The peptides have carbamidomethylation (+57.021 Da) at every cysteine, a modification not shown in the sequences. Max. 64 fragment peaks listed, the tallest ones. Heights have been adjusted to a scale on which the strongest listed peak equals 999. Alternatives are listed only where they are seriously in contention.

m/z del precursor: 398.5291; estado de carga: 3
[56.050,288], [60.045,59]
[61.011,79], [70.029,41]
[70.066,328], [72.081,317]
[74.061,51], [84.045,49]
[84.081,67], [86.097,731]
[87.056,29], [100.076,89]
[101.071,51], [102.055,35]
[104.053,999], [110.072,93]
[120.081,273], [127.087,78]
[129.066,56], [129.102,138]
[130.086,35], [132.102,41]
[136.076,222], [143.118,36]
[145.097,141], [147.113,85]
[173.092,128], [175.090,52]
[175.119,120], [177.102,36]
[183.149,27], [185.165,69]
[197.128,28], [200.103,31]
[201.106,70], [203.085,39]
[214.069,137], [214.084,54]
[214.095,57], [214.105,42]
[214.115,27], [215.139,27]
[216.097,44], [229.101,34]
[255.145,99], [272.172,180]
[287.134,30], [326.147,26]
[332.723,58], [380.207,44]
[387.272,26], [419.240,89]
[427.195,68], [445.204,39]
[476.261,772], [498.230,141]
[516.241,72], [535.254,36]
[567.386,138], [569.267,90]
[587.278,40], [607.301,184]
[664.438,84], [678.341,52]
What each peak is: 175.119 (y(1) +R); 272.172 (y(2) +P); 419.240 (y(3) +F); 476.261 (y(4) +G); 607.301 (y(5) +M); 678.341 (y(6) +A); 173.092 (b(2) +AT); 445.204 (b(6)); 516.241 (b(7) +A); 587.278 (b(8) +A); 255.145 (y(2)-NH3); 427.195 (b(6)-H2O); 498.230 (b(7)-H2O); 569.267 (b(8)-H2O); 145.097 (a(2)); 101.071 (int. GA-CO); 129.066 (int. GA); 175.090 (int. AM-CO); 200.103 (int. GAA); 203.085 (int. AM); 216.097 (int. GAS); 287.134 (int. ASGA); 60.045 (immonium S); 70.066 (immonium P); 74.061 (immonium T); 104.053 (immonium M); 120.081 (immonium F)
Best hit: ATGASGAAMGFPR (confidence 99%)
Modifications: none | Elemental formula: C50H80N16O16S | Mass error: -0.4 ppm | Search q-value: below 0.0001 | Species: Cryptococcus neoformans | Order taken from the database: A1-T2, G3-G6

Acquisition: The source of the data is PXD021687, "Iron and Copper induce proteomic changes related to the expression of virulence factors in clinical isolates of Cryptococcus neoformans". Taxonomy: Cryptococcus neoformans VNI. Digestion was done with trypsin. The instrument used was Q Exactive HF.